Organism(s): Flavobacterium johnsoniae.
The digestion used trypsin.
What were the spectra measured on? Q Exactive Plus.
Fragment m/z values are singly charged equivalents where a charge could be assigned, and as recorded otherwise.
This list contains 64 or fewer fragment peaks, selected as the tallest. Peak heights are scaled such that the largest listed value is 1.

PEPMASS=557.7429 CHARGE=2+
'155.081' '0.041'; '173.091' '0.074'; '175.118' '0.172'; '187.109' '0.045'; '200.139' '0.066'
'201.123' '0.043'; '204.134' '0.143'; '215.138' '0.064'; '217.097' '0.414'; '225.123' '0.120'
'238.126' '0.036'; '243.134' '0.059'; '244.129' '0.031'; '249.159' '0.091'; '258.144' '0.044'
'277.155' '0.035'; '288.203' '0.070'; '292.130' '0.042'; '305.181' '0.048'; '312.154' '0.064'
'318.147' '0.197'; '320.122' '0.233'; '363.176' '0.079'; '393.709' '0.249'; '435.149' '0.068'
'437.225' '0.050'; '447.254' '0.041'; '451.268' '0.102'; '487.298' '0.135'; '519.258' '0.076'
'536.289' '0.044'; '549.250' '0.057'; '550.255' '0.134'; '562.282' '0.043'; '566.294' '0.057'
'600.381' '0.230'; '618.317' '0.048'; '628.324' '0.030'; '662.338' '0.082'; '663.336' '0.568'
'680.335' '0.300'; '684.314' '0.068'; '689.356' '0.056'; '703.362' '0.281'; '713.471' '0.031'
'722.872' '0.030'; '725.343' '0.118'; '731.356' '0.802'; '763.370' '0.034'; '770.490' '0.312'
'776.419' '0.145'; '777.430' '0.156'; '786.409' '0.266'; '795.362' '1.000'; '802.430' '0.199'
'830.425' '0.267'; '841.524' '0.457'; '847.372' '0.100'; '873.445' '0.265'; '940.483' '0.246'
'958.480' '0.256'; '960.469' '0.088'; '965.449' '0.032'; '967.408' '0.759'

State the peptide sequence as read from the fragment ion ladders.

The precursor is at m/z 557.7429, its charge is 2+, and its neutral mass is 1113.471 Da.

y ladder (C-terminus first), start = water + proton (19.018):
y1 175.118: +156.100 = R
y2 288.203: +113.085 = L/I
y3 451.268: +163.065 = Y
y4 566.294: +115.026 = D
y5 680.335: +114.041 = N
y6 795.362: +115.027 = D
y? 967.408: +172.046 = a gap that could be D + G
Delta (MH+ - last y): 147.07 = F

b series, reading in from the N-terminus, initial value a proton (1.007):
b? 320.122: +319.115 = a stretch that the mass alone does not identify
b? 435.149: +115.027 = D

Combined: F<gap 172.046>DNDYLR. These steps give only the mass of each gap. Leu and Ile weigh the same, so both are written L.

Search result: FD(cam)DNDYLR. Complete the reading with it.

D(cam) weighs 172.048, for the gap of 172.046.
The whole peptide comes to 1113.473 Da, against 1113.471 measured.

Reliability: 0.90
Assignments:
y1	175.118
y2	288.203
a2	292.130
b2	320.122
b3	435.149
y3	451.268
y4	566.294
y5	680.335
y6	795.362
y7	967.408